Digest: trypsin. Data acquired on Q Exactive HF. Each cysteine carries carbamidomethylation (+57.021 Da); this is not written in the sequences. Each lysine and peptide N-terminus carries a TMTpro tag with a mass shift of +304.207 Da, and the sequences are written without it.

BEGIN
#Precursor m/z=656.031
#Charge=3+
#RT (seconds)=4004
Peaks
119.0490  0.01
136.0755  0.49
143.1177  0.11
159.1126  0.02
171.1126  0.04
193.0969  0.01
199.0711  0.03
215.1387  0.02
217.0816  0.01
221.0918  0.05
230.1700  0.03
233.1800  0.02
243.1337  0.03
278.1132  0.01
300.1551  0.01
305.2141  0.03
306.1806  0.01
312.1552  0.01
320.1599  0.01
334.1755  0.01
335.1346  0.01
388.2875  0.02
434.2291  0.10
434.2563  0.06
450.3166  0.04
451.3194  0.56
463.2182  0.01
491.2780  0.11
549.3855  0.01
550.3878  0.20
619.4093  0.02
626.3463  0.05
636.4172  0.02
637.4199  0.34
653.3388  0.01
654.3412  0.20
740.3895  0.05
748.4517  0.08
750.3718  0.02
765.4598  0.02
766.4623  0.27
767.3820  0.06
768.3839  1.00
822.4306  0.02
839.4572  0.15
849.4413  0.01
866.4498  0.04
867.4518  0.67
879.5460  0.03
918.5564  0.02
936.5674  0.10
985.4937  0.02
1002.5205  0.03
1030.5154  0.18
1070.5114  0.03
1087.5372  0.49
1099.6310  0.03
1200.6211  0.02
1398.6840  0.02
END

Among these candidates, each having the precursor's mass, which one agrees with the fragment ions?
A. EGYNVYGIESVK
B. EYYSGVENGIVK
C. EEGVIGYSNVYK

A (EGYNVYGIESVK). How many b and y ions match? 15 for A, 3 for B and 2 for C.

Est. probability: 0.99
Peak assignments: 768.3839 is b4; 867.4518 is b5; 451.3194 is y1; 1087.5372 is b7; 136.0755 is imm. Y; 637.4199 is y3; 766.4623 is y4; 550.3878 is y2; 654.3412 is b3; 1030.5154 is b6; 839.4572 is a5; 143.1177 is int GI-CO; 491.2780 is b2; 936.5674 is y6; 748.4517 is y4-H2O; 434.2563 is b1; 740.3895 is a4; 626.3463 is a3; 221.0918 is int GY; 171.1126 is int GI; 1070.5114 is b7-NH3; 1002.5205 is a6; 1099.6310 is y7; 305.2141 is intact tag; 879.5460 is y5; 199.0711 is int ES-H2O; 243.1337 is int IE; 1200.6211 is b8; 918.5564 is y6-H2O; 750.3718 is b4-H2O; 215.1387 is int IE-CO; 619.4093 is y3-H2O; 1398.6840 is b10-H2O; 278.1132 is int YN; 320.1599 is int VYG; 334.1755 is int YGI; 300.1551 is int GIE; 193.0969 is int GY-CO; 849.4413 is b5-H2O; 335.1346 is int GYN; 217.0816 is int ES; 463.2182 is int YGIE